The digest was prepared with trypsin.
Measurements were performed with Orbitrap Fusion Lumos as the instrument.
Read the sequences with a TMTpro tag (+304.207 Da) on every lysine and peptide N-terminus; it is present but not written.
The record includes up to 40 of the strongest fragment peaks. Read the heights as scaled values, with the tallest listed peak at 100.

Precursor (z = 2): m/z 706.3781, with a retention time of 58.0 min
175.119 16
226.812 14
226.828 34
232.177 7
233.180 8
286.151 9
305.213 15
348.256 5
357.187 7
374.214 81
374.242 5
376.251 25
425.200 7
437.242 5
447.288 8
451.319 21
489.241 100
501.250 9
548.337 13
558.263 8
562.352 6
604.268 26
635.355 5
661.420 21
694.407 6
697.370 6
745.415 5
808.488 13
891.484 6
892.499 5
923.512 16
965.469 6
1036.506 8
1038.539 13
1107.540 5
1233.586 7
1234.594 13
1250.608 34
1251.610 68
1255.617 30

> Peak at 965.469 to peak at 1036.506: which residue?
With a residue mass of 71.037, alanine (A) matches the gap of 71.037.

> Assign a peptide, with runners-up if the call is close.
AATLFN[+0.9840]DAQR (firm)

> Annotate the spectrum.
175.119 y1, 286.151 y2-NH3, 305.213 cleaved tag, 348.256 a1, 357.187 y3-NH3, 374.214 y3, 376.251 b1, 447.288 b2, 489.241 y4, 548.337 b3, 604.268 y5, 661.420 b4, 697.370 parent-H2O^2, 808.488 b5, 923.512 b6, 965.469 y8, 1036.506 y9, 1038.539 b7